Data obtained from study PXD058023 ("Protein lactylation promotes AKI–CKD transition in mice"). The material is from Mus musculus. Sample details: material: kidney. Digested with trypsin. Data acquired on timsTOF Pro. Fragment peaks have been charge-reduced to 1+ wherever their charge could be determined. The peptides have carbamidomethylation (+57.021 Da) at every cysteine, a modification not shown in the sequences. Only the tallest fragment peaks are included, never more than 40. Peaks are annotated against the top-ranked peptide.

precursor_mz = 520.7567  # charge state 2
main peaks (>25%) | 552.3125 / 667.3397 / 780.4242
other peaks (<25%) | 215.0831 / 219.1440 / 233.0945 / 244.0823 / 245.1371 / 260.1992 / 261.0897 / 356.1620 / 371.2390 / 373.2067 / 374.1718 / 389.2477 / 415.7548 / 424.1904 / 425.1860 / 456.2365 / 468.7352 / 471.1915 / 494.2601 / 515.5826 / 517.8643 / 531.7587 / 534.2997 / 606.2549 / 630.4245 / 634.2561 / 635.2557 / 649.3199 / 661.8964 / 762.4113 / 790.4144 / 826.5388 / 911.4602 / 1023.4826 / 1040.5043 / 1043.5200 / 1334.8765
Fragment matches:
389.2477	y2+
552.3125	y3+
667.3397	y4+
780.4242	y5+
911.4602	y6+
456.2365	y6++
261.0897	b2+
374.1718	b3+
371.2390	y2-H2O+
534.2997	y3-H2O+
649.3199	y4-H2O+
762.4113	y5-H2O+
356.1620	b3-H2O+
471.1915	b4-H2O+
634.2561	b5-H2O+
425.1860	b6-NH3++
233.0945	a2+
1040.5043	precursor+
Possible identities:
1. EMLDYK(+86.04)R: strong
Formula: C45H73N11O15S | Matched intensity: 84% | Backbone bonds with an ion: 5 of 6 | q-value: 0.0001 | Taxon: Mus musculus | Neutral mass: 1039.499 Da | Stretches of unproven order: K6-R7